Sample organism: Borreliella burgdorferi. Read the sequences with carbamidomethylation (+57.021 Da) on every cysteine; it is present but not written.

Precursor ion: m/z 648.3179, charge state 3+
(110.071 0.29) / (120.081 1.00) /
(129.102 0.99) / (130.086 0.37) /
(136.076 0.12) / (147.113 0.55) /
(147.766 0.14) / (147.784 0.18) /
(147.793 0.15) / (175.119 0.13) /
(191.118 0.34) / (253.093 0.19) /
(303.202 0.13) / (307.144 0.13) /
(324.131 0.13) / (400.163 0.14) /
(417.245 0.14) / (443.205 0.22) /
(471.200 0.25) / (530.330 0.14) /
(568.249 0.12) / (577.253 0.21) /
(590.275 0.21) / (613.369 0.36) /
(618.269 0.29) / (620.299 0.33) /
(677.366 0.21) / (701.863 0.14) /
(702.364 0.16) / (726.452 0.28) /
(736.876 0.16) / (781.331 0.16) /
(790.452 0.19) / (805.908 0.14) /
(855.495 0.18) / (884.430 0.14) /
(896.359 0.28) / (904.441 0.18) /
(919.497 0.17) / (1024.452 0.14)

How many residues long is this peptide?
16 residues.

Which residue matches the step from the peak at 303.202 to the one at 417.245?
The spacing comes out at 114.043. That corresponds to asparagine (N), residue mass 114.043.

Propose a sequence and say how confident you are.
* FADHFYDKEIM[+15.9949]INGVK (prob. 0.99)

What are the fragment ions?
Imm-F	120.08
y1-18	129.10
y1	147.11
y1-17	130.09
y6-64	613.37
a2	191.12
Imm-H	110.07
b5	618.27
b7	896.36
y7-64	726.45
b4	471.20
a4	443.21
a5	590.28
b9^2	577.25
y6	677.37
internal DH	253.09
y7	790.45
y8-64	855.50
y8	919.50
y12^2	736.88
b6	781.33
internal DHF	400.16
y4	417.25
b8	1024.45
y5	530.33
internal ADH	324.13
y3	303.20
b9-18^2	568.25
Imm-Y	136.08